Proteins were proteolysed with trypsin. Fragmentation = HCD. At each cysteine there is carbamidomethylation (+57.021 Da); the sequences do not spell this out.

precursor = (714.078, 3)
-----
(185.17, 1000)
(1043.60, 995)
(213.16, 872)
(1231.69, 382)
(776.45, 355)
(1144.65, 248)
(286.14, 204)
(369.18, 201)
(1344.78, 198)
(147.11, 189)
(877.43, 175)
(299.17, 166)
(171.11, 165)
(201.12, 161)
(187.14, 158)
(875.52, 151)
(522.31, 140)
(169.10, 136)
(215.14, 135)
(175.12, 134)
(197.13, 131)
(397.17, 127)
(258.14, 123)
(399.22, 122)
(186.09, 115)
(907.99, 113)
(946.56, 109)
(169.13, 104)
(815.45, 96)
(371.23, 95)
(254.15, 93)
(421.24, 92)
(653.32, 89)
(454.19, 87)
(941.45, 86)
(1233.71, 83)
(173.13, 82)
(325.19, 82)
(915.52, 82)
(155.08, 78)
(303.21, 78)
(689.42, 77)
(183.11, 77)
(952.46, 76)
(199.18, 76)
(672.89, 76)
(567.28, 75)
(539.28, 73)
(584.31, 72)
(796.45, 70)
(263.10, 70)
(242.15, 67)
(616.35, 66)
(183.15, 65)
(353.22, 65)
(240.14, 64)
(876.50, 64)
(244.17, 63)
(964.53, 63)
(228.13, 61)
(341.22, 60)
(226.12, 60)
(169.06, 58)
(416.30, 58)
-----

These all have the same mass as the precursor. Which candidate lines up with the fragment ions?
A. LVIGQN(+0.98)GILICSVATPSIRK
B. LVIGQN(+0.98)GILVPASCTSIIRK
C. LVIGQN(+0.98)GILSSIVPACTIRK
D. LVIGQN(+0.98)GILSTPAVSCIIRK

D, which is LVIGQN(+0.98)GILSTPAVSCIIRK.

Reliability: 0.98
Fragment assignments:
- a2, 185.17
- y9, 1043.60
- b2, 213.16
- y11, 1231.69
- y6, 776.45
- y10, 1144.65
- int N(+0.98)GI, 286.14
- y12, 1344.78
- y1, 147.11
- int IGQ, 299.17
- int IG, 171.11
- int LS, 201.12
- y7, 875.52
- y9++, 522.31
- int PA, 169.10
- int AVS, 258.14
- int N(+0.98)GIL, 399.22
- int GQ, 186.09
- y17++, 907.99
- y8, 946.56
- y15++, 815.45
- int GILS, 371.23
- int LS-CO, 173.13
- y2, 303.21
- y5, 689.42
- int LS-H2O, 183.11
- y12++, 672.89
- b8, 796.45
- y11++, 616.35
- int AVS-H2O, 240.14
- y18++, 964.53
- y3, 416.30